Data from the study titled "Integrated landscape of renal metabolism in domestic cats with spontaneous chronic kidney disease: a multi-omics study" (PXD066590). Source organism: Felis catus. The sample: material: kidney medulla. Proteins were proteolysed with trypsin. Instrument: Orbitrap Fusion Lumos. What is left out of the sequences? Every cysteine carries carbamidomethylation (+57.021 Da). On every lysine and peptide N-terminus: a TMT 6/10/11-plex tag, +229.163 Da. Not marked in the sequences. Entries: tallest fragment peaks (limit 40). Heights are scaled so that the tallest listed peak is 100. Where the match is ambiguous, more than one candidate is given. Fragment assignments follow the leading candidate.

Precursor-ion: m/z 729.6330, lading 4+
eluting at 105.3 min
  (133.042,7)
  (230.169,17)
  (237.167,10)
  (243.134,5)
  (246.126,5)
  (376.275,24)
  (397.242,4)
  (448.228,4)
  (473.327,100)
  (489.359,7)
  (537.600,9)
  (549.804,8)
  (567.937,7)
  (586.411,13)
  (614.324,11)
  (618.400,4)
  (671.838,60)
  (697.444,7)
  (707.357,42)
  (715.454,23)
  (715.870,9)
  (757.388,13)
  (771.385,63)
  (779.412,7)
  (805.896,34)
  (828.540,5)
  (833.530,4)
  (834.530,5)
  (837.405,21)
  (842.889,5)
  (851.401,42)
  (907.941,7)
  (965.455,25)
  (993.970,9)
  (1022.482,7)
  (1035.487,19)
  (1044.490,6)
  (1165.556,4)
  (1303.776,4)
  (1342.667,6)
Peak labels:
mz,ion
376.275,y(1)+ +K
473.327,y(2)+ +P
237.167,y(2)++
586.411,y(3)+ +I
715.454,y(4)+ +E
828.540,y(5)+ +I
549.804,b(5)++
614.324,b(6)++ +E
1342.667,b(7)+ +D
671.838,b(7)++
707.357,b(8)++ +A
771.385,b(9)++ +Q
851.401,b(10)++ +C
907.941,b(11)++ +I
965.455,b(12)++ +D
993.970,b(13)++ +G
1044.490,b(14)++ +T
1165.556,b(16)++ +IE
697.444,y(4)-H2O+
842.889,b(10)-NH3++
1035.487,b(14)-H2O++
243.134,internal IE
133.042,imm. C(cam)
230.169,whole tag
Peptide call: KCSYTEDAQCIDGTIEIPK
Match probability: 99%
Also possible: none found
Modifications: only the fixed ones | Elemental formula: C117[13C]12H210N27[15N]3O41S2 | Calculated mass: 2914.5025 Da | Error: +0.1 ppm | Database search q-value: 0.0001 | Protein match: Beta-2-glycoprotein 1 (APOH, A0ABI7X0V5) | Location: 306-324 | Precursor neutral mass: 2914.503 Da | Order not shown by the fragments: K1-T5